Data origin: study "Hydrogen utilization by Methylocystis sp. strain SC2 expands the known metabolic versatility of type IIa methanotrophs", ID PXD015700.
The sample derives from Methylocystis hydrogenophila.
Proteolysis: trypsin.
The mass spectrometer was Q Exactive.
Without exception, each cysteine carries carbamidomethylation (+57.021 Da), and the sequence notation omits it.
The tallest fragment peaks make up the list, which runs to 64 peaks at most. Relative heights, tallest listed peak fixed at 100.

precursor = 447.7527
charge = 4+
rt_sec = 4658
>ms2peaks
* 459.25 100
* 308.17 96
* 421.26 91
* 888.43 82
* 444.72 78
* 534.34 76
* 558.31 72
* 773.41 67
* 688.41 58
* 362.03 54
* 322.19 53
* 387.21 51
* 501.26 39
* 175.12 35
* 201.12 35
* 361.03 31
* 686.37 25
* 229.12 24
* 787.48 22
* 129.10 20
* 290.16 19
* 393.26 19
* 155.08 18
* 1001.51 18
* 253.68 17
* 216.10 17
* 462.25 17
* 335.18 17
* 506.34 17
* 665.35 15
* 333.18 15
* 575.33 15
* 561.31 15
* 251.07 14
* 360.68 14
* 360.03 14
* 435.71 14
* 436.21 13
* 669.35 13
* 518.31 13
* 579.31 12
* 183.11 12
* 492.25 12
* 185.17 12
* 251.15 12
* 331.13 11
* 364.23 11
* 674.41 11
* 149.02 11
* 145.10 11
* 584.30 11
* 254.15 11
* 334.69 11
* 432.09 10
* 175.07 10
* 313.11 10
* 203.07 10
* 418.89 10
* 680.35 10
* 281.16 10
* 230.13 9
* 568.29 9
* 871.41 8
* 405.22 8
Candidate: GLHILPGVIDSQVHFR 99%
Modified residues: none; Neutral mass: 1786.982 Da; Order not fixed by the main ion series: G1-L2
Fragment matches: 155.08 (internal PG) | 175.07 (internal DS-CO) | 175.12 (y1+) | 201.12 (internal ID-CO) | 203.07 (internal DS) | 216.10 (internal SQ) | 229.12 (internal ID) | 230.13 (y3++) | 251.15 (internal LH) | 254.15 (internal PGV) | 290.16 (b3-H2O+) | 308.17 (b3+) | 313.11 (internal DSQ-H2O) | 322.19 (y2+) | 331.13 (internal DSQ) | 335.18 (y5-NH3++) | 364.23 (internal LHI) | 387.21 (y6++) | 393.26 (a4+) | 405.22 (y14++++) | 418.89 (y11+++) | 421.26 (b4+) | 435.71 (y7-H2O++) | 436.21 (y7-NH3++) | 444.72 (y7++) | 459.25 (y3+) | 492.25 (y8-H2O++) | 501.26 (y8++) | 506.34 (a5+) | 534.34 (b5+) | 558.31 (y4+) | 579.31 (y10++) | 669.35 (y5-NH3+) | 686.37 (y5+) | 688.41 (b7+) | 773.41 (y6+) | 787.48 (b8+) | 871.41 (y7-NH3+) | 888.43 (y7+) | 1001.51 (y8+)